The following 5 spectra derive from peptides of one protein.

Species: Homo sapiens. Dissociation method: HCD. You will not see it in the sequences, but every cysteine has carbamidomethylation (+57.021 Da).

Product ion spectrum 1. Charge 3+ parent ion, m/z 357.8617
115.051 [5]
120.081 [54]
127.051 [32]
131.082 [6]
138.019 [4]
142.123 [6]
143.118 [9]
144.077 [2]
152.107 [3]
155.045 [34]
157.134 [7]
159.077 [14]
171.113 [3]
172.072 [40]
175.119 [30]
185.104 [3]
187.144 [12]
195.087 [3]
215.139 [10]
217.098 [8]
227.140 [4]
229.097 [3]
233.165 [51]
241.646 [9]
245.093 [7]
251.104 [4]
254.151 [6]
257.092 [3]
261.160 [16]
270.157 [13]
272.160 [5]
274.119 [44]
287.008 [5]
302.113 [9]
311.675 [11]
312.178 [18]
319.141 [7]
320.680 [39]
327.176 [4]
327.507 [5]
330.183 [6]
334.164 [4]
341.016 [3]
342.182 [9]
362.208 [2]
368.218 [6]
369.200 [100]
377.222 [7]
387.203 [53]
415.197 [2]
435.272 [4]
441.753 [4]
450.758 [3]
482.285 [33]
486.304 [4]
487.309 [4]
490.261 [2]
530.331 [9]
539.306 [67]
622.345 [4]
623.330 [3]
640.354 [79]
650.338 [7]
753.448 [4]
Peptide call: GNFLTGLGHR - 0.99
Ions assigned:
mz,ion
369.20,y3
640.35,y6
539.31,y5
120.08,F immonium
233.17,int. FL-CO
172.07,b2
320.68,y6(2+)
155.05,b2-NH3
482.29,y4
175.12,y1
312.18,y2
261.16,int. FL
159.08,int. TG
270.16,y5(2+)
187.14,int. LT-CO
311.68,y6-H2O(2+)
215.14,int. LT
143.12,int. GL-CO
241.65,y4(2+)
302.11,b3-NH3
377.22,y7(2+)
319.14,b3
254.15,int. LTG-H2O
131.08,int. TG-CO
368.22,y7-H2O(2+)
272.16,int. LTG
441.75,y8-H2O(2+)
622.35,y6-H2O
450.76,y8(2+)
171.11,int. GL
185.10,y3(2+)
195.09,int. GH
623.33,y6-NH3
144.08,a2
415.20,b4-NH3
362.21,int. FLT

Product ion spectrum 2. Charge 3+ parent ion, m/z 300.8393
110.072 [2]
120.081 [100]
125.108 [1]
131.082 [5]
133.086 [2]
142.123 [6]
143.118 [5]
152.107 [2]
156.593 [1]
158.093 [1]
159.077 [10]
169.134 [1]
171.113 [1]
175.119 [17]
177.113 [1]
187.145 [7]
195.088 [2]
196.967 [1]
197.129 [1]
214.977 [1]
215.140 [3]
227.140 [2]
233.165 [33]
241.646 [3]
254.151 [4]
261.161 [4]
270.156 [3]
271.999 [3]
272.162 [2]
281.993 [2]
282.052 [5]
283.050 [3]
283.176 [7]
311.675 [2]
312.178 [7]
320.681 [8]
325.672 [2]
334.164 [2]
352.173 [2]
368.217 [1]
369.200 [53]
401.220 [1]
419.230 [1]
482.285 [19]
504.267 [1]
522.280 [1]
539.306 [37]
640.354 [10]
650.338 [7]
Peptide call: FLTGLGHR - 0.99
Ions assigned:
mz,ion
120.08,F immonium
369.20,y3
539.31,y5
233.17,a2
482.29,y4
175.12,y1
640.35,y6
159.08,int. TG
320.68,y6(2+)
187.15,int. LT-CO
312.18,y2
143.12,int. GL-CO
131.08,int. TG-CO
261.16,b2
254.15,int. LTG-H2O
215.14,int. LT
270.16,y5(2+)
241.65,y4(2+)
195.09,int. GH
272.16,int. LTG
110.07,H immonium
311.68,y6-H2O(2+)
352.17,y3-NH3
401.22,b4-H2O
522.28,y5-NH3
171.11,int. GL
158.09,y1-NH3
419.23,b4
197.13,int. LT-H2O
368.22,y7-H2O(2+)
156.59,y2(2+)

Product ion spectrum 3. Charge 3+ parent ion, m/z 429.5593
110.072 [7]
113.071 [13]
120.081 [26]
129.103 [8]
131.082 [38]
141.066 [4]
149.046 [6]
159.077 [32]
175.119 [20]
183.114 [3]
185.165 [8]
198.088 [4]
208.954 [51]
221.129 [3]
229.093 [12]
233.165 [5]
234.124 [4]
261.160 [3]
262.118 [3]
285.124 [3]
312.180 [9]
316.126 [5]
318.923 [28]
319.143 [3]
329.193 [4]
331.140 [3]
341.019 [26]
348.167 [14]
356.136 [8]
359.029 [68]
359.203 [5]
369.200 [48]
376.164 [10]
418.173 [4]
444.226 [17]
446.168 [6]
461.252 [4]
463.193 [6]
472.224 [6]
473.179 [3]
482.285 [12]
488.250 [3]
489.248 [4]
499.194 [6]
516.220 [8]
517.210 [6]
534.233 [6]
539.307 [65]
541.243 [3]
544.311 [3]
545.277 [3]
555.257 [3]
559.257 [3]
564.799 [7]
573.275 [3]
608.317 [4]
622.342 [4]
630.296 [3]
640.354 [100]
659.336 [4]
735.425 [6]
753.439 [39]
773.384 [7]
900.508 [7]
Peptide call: ASGGNFLTGLGHR - 0.99
Ions assigned:
mz,ion
640.35,y6
539.31,y5
369.20,y3
753.44,y7
131.08,a2
159.08,b2
120.08,F immonium
175.12,y1
229.09,int. GGN
482.29,y4
376.16,int. GGNF
312.18,y2
516.22,b6-H2O
900.51,y8
564.80,y11(2+)
110.07,H immonium
534.23,b6
517.21,b6-NH3
735.43,y7-H2O
316.13,int. SGGN
233.17,int. FL-CO
198.09,b3-H2O
234.12,int. NF-CO
141.07,b2-H2O
608.32,y12(2+)
622.34,y6-H2O
261.16,int. FL
262.12,int. NF
630.30,b7-NH3
319.14,int. GNF

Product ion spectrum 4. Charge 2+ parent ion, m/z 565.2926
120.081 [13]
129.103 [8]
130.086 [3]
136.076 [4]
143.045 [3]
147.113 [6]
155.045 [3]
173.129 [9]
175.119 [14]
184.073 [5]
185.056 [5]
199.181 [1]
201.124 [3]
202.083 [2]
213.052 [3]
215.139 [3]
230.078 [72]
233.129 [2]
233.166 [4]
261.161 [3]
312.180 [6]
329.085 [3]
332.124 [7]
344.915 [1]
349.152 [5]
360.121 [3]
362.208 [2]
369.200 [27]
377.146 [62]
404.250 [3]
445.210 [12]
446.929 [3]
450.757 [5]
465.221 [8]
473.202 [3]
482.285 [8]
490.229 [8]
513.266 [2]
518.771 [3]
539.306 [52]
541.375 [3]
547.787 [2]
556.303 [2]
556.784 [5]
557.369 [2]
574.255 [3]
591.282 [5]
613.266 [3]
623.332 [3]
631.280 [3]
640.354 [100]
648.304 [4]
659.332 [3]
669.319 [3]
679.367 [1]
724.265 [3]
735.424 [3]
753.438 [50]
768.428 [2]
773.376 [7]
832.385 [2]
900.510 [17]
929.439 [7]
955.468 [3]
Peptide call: GGN[Deamidated]FLTGLGHR - 0.99
Ions assigned:
mz,ion
640.35,y6
230.08,b3
377.15,b4
539.31,y5
753.44,y7
369.20,y3
900.51,y8
175.12,y1
120.08,F immonium
482.29,y4
490.23,b5
312.18,y2
450.76,y8(2+)
556.78,precursor-NH3(2+)
349.15,a4
591.28,b6
233.17,int. FL-CO
648.30,b7
215.14,int. LT
631.28,b7-NH3
735.42,y7-H2O
574.26,b6-NH3
623.33,y6-NH3
360.12,b4-NH3
213.05,b3-NH3
473.20,b5-NH3
955.47,b10
261.16,int. FL
202.08,a3
362.21,int. FLT

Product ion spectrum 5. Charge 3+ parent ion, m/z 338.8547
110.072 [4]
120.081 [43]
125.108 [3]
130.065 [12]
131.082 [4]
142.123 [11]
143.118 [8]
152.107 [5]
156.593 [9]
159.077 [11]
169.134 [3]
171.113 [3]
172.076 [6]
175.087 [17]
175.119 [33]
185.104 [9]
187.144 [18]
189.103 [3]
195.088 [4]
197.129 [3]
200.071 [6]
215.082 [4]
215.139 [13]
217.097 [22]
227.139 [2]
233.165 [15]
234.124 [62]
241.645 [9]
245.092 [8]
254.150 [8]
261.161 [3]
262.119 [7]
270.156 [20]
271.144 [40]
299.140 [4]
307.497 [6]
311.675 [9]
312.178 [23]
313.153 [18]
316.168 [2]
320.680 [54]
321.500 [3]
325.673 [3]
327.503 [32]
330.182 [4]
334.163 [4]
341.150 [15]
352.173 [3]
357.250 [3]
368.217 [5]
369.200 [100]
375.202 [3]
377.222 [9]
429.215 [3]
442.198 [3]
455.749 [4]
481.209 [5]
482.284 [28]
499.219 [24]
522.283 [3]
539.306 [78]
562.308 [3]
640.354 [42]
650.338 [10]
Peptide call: NFLTGLGHR - 0.99
Ions assigned:
mz,ion
369.20,y3
539.31,y5
234.12,a2
320.68,y6(2+)
120.08,F immonium
640.35,y6
175.12,y1
482.28,y4
312.18,y2
270.16,y5(2+)
187.14,int. LT-CO
233.17,int. FL-CO
215.14,int. LT
159.08,int. TG
241.65,y4(2+)
311.68,y6-H2O(2+)
156.59,y2(2+)
185.10,y3(2+)
377.22,y7(2+)
143.12,int. GL-CO
245.09,b2-NH3
262.12,b2
368.22,y7-H2O(2+)
131.08,int. TG-CO
195.09,int. GH
110.07,H immonium
261.16,int. FL
352.17,y3-NH3
522.28,y5-NH3
375.20,b3
197.13,int. LT-H2O
171.11,int. GL

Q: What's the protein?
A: Beta-defensin 1 (DEFB1, P60022).

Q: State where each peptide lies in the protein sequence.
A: ASGGNFLTGLGHR (19-31), GGNFLTGLGHR (21-31), GNFLTGLGHR (22-31), NFLTGLGHR (23-31), FLTGLGHR (24-31).

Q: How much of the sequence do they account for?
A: 13 of 68 residues covered (19%).